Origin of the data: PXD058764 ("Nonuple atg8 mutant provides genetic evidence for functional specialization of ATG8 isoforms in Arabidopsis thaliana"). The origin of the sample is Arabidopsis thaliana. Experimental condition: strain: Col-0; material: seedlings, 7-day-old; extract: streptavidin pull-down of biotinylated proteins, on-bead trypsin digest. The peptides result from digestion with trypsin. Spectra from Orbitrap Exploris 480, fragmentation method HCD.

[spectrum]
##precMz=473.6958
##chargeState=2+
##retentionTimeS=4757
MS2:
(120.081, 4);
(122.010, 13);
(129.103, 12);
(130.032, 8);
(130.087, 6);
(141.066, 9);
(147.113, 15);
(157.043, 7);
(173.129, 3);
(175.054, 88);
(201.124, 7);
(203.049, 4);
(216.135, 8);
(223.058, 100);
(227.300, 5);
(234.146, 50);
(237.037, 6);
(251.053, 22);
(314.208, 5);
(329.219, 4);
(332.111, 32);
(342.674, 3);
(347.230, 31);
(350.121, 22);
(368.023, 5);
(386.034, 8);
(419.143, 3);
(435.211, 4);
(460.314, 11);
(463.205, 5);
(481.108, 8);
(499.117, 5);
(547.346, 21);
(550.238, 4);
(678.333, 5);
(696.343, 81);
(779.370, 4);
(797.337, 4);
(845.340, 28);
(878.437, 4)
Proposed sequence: TC(mmts)C(mmts)SLLSK, probability 99%
PTMs: methylthio (MMTS) blocking on C2 and methylthio (MMTS) blocking on C3 | Calculated mass: 945.3792 Da | Error: -2.3 ppm | Matched intensity: 74% | Backbone bonds with an ion: 7 of 7 | Order not fixed by the main ion series: none
Fragment ions:
223.058 → a2
696.343 → y6
234.146 → y2
332.111 → int C(mmts)SL-H2O
347.230 → y3
845.340 → y7
251.053 → b2
350.121 → int C(mmts)SL
547.346 → y5
147.113 → y1
129.103 → y1-H2O
460.314 → y4
386.034 → int C(mmts)C(mmts)S
216.135 → y2-H2O
201.124 → int SL
237.037 → int C(mmts)S
130.087 → y1-NH3
463.205 → int C(mmts)SLL
368.023 → int C(mmts)C(mmts)S-H2O
314.208 → int SLL
499.117 → int C(mmts)C(mmts)SL
678.333 → y6-H2O
329.219 → y3-H2O
173.129 → int SL-CO